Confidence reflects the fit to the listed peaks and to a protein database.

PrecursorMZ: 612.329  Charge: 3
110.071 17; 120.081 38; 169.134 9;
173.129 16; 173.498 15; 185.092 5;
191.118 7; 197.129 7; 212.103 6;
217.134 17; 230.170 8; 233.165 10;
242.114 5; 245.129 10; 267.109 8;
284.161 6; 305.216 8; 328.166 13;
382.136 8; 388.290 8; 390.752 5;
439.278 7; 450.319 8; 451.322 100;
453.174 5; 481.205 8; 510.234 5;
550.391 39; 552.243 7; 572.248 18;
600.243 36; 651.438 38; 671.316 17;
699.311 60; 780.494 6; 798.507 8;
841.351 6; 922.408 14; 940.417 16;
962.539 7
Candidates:
#1 FADEHVPGSPFTVK[+304.2071]	0.99
Calculated monoisotopic mass: 1833.9586 Da
Matched peaks:
110.071 17 immonium H; 120.081 38 immonium F; 169.134 9 int VP-CO;
173.129 16 ?; 173.498 15 ?; 185.092 5 int SP;
191.118 7 a2; 197.129 7 int VP; 212.103 6 ?;
217.134 17 int PF-CO; 230.170 8 ?; 233.165 10 ?;
242.114 5 int PGS; 245.129 10 int PF; 267.109 8 int EH;
284.161 6 ?; 305.216 8 tag ion; 328.166 13 ?;
382.136 8 int DEH; 388.290 8 ?; 390.752 5 y4-H2O++;
439.278 7 y5-H2O++; 450.319 8 ?; 451.322 100 y1;
453.174 5 int ADEH; 481.205 8 int DEHV; 510.234 5 b10-H2O++;
550.391 39 y2; 552.243 7 ?; 572.248 18 a5;
600.243 36 b5; 651.438 38 y3; 671.316 17 a6;
699.311 60 b6; 780.494 6 y4-H2O; 798.507 8 y4;
841.351 6 ?; 922.408 14 b9-H2O; 940.417 16 b9;
962.539 7 ?

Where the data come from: Organism: Mus musculus. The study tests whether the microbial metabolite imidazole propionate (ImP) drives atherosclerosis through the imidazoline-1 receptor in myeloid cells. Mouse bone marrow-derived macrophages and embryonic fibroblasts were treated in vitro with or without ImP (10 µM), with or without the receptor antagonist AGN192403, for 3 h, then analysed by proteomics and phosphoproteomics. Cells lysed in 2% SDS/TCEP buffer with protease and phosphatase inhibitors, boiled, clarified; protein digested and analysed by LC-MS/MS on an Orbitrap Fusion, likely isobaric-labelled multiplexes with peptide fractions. Proteolysis: trypsin. Setup: Orbitrap Fusion, HCD.